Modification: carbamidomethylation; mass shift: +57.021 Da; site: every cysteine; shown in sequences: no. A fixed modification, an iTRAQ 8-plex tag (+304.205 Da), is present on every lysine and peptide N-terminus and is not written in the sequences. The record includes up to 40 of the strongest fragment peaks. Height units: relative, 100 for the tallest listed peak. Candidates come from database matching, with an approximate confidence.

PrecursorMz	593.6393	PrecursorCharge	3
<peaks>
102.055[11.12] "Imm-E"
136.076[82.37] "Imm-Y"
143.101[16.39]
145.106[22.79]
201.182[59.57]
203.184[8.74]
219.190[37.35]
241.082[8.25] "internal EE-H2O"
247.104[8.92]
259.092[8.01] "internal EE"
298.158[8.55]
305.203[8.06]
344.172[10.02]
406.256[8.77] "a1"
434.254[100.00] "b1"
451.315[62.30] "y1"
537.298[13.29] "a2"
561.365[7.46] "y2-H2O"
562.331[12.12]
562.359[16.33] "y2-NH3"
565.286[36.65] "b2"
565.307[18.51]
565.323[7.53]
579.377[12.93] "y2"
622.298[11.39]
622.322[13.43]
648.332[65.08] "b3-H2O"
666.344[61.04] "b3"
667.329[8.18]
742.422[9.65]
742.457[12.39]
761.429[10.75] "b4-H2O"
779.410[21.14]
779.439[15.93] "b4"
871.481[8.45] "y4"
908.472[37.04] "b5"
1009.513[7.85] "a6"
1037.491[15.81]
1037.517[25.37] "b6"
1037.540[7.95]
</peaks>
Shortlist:
- EMTLEEYQK [0.99]
Monoisotopic mass: 1777.9382 Da | Mass error: -23.6 ppm | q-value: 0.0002

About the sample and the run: Sampled organism(s): Arachis hypogaea. Sample conditions: run type: fraction series; material: shell; extract: high-pH reversed-phase peptide fraction; itraq channels: mixed treatment conditions. Enzymatic digestion was performed using trypsin. The measurements were made on TripleTOF 5600.